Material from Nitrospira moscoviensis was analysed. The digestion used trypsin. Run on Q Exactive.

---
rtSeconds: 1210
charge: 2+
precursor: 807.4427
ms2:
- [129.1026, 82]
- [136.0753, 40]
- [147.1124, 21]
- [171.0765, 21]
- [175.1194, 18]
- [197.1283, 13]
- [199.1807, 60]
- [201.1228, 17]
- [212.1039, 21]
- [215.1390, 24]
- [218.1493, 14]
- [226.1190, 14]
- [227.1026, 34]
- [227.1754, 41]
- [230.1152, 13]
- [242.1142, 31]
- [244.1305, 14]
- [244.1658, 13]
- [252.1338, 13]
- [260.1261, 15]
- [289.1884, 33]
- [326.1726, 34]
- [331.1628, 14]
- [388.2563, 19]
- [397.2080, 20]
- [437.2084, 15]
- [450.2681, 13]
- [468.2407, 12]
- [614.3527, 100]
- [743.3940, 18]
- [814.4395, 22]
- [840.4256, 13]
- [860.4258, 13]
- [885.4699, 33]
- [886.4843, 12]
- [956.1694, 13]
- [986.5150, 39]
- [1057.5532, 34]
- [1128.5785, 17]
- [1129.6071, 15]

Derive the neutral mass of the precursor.
1612.871 Da, found by subtracting 1.00728 from the m/z and multiplying the difference by 2.

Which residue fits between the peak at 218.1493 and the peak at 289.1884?
The observed gap, 71.0391, agrees with the residue mass of alanine (A), 71.0371.

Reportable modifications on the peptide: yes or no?
No reportable modification.

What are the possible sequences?
LLTSAAATAAEPEVAAK
Confidence: high, 99%
Competing matches: none

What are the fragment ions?
147.1124 = y1; 218.1493 = y2; 289.1884 = y3; 388.2563 = y4; 614.3527 = y6; 743.3940 = y7; 814.4395 = y8; 885.4699 = y9; 986.5150 = y10; 1057.5532 = y11; 1128.5785 = y12; 227.1754 = b2; 129.1026 = y1-H2O; 201.1228 = y2-NH3; 199.1807 = a2; 197.1283 = int(LT-H2O); 212.1039 = int(SAA-H2O); 215.1390 = int(LT); 226.1190 = int(AAT-H2O); 227.1026 = int(EP); 230.1152 = int(SAA); 242.1142 = int(TSA-H2O); 244.1305 = int(AAT); 260.1261 = int(TSA); 326.1726 = int(PEV); 331.1628 = int(TSAA); 397.2080 = int(PEVA)

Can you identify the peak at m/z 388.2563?
Ion y4 is the peak at m/z 388.2563: the last 4 residues (VAAK), charge 1+.